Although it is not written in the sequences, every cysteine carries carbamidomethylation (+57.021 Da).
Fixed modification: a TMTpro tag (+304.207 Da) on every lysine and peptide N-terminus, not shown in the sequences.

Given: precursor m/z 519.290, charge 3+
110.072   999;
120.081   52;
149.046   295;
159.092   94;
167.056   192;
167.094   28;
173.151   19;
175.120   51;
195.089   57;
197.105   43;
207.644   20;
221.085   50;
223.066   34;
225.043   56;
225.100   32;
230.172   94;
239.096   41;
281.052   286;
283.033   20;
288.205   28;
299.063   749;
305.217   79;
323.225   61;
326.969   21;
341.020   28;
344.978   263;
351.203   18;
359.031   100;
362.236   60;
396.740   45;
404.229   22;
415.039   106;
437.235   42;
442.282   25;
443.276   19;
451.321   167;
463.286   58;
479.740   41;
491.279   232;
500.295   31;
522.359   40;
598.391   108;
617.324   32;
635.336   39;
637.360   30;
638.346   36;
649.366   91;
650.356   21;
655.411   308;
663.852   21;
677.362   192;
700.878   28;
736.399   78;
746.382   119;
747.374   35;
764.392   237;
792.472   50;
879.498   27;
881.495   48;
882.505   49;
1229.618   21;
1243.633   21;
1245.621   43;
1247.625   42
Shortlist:
  GEWSHGFK - confident, 99%
Mods: only the fixed ones | Elemental formula: C60[13C]14H108N14[15N]4O18 | Explained intensity: 50% | Backbone bonds with an ion: 7 of 7 | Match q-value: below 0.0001 | Protein's organism: Mus musculus
Annotation:
immonium H	110.072
immonium F	120.081
immonium W	159.092
HG-CO internal	167.094
HG internal	195.089
SH-CO internal	197.105
SH internal	225.100
whole tag	305.217
b1	362.236
y4²⁺	396.740
y1	451.321
a2	463.286
b6²⁺	479.740
b2	491.279
y2	598.391
a3	649.366
y3	655.411
b3	677.362
a4	736.399
b4-H2O	746.382
b4	764.392
y4	792.472
y5	879.498

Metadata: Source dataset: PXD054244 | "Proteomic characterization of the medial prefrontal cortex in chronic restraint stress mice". Sample species: Mus musculus. Digested with trypsin. The experiment used Orbitrap Fusion Lumos as its mass spectrometer.